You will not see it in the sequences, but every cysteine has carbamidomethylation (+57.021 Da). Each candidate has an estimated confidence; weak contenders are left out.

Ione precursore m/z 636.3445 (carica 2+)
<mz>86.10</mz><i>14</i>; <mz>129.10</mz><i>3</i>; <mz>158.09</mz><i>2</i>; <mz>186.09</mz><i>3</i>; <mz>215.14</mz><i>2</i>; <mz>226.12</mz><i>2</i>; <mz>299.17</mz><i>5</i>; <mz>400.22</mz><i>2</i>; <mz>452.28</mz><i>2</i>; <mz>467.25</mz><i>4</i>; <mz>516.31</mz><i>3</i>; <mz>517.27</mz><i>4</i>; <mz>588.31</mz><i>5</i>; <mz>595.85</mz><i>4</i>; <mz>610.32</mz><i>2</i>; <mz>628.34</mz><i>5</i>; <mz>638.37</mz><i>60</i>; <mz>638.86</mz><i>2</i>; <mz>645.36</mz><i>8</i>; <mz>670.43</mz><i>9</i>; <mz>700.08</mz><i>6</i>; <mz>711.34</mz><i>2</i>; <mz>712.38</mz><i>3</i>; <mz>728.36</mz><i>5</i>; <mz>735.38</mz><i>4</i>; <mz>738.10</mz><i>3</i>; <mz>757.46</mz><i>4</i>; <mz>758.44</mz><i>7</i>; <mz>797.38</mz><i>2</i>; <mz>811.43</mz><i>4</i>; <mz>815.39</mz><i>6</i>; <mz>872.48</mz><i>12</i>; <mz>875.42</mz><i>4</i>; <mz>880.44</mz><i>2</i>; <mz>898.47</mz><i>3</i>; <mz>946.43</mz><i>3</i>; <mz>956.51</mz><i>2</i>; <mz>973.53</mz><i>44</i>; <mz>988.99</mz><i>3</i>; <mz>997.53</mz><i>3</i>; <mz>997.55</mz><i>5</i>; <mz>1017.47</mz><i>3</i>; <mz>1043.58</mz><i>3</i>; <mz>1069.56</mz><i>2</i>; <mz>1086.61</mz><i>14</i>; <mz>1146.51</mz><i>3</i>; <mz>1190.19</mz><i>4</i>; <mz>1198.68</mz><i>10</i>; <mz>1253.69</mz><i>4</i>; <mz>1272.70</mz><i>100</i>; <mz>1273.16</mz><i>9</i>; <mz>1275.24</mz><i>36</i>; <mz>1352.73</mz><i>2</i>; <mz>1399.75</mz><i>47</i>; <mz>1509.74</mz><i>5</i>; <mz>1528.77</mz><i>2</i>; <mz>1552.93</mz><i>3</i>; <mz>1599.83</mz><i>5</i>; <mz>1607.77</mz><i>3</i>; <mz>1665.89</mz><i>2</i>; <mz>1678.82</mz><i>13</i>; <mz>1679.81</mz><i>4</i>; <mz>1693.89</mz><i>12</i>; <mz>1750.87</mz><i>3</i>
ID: NALTNLEQQLK
Match confidence: 0.90
Modified residues: none | Theoretical neutral mass: 1270.6881 Da | Precursor mass error: -10.7 ppm | Explained intensity: 22% | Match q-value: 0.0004 | Order not shown by the fragments: N1-A2, Q8-K11
Explained peaks:
Imm-L/I 86.10
y1-H2O+ 129.10
a2+ 158.09
b2+ 186.09
b3+ 299.17
b4+ 400.22
y4+ 516.31
b6-NH3+ 610.32
y5-NH3+ 628.34
y5+ 645.36
y6+ 758.44
y7+ 872.48
y8-NH3+ 956.51
y8+ 973.53
y9+ 1086.61

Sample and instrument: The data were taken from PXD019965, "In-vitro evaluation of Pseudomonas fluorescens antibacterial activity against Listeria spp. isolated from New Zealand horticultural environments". Species: Pseudomonas fluorescens. The sample: material: cells; medium: BHI broth; time: 24 h growth; extract: whole-cell lysate, tryptic digest. The protein sample was treated with trypsin for digestion. Instrument: TripleTOF 6600.